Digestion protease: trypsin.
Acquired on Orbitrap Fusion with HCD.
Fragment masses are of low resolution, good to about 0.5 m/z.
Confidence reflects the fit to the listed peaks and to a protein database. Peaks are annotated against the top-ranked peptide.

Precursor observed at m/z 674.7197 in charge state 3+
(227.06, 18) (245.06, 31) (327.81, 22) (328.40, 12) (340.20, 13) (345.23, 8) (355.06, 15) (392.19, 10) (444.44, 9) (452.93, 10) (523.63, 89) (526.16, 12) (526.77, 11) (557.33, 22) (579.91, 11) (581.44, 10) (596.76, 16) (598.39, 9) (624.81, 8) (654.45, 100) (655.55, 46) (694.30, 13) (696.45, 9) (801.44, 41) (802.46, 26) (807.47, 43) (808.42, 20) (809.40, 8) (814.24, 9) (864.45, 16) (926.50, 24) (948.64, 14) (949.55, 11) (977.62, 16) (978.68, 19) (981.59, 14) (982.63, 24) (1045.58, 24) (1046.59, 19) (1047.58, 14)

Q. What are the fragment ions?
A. y(3) +LGR at 345.23; y(5) +LV at 557.33; y(6) +P at 654.45; y(6)^2 at 327.81; y(7) +F at 801.44; y(8) +M[Oxidation] at 948.64; y(9) +P at 1045.58; y(9)^2 at 523.63; y(10)^2 +L at 579.91; y(16)^2 at 926.50; b(8) at 864.45; b(9) +L at 977.62; y(6)+i at 655.55; y(7)+i at 802.46; y(9)+i at 1046.59

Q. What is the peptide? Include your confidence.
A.
1. GLPEKPLELPM[Oxidation]FPLVLGR	99%

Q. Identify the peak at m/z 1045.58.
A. m/z 1045.58 is due to y(9), that is, the last 9 residues (PMFPLVLGR), charge 1+.

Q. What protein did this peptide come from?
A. Probable cinnamyl alcohol dehydrogenase 9 (CAD9, P42734), residues 278 to 295.

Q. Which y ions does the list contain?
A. y3, y5, y6, y7, y8, y9, y10 and y16.